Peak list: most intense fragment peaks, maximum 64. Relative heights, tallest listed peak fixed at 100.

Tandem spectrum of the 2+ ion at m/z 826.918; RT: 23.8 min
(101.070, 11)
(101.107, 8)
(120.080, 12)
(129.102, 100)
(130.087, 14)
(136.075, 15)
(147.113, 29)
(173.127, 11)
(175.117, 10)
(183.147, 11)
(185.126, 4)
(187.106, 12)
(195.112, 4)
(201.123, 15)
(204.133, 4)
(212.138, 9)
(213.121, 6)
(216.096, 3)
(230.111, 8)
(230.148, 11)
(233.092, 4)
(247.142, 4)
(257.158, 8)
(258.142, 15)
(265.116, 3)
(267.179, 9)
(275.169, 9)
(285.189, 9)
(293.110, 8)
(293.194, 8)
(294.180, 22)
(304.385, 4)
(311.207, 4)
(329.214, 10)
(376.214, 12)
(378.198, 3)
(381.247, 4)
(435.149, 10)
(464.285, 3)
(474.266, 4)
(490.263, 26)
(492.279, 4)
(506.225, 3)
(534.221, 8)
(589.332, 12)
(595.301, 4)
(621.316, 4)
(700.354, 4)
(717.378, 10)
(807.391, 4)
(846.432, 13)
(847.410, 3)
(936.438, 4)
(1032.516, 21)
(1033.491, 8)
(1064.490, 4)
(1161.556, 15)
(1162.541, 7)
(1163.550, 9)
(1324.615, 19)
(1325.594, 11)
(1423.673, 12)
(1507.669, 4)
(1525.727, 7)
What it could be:
- KTVYEWEQVNTQK (99%)
PTMs: none
Theoretical neutral mass: 1651.8206 Da
Share of listed intensity explained: 72%
Backbone bonds with an ion: 11 of 12
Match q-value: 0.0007
Precursor neutral mass: 1651.821 Da
Fragment matches:
- y1-H2O, 129.102
- y1, 147.113
- y4, 490.263
- y8, 1032.516
- y10, 1324.615
- y2-NH3, 258.142
- y9, 1161.556
- imm. Y, 136.075
- TV internal, 201.123
- y1-NH3, 130.087
- y7, 846.432
- y5, 589.332
- y3, 376.214
- y11, 1423.673
- b2, 230.148
- imm. Q, 101.070
- TV-CO internal, 173.127
- y6, 717.378
- b3, 329.214
- b9, 1163.550
- y2, 275.169
- b2-H2O, 212.138
- y2-H2O, 257.158
- a1, 101.107
- TQ internal, 230.111
- YE internal, 293.110
- b2-NH3, 213.121
- b7, 936.438
- b4, 492.279
- b3-H2O, 311.207
- b8, 1064.490
- b4-H2O, 474.266
- y6-NH3, 700.354
- y12-NH3, 1507.669
- b6, 807.391
- b5, 621.316
- NT internal, 216.096
- a4, 464.285
- YE-CO internal, 265.116

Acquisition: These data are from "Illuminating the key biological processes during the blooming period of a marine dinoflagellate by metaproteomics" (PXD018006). Organism(s): Prorocentrum donghaiense. The digest was prepared with trypsin. Instrument: Q Exactive HF (fragmentation by HCD).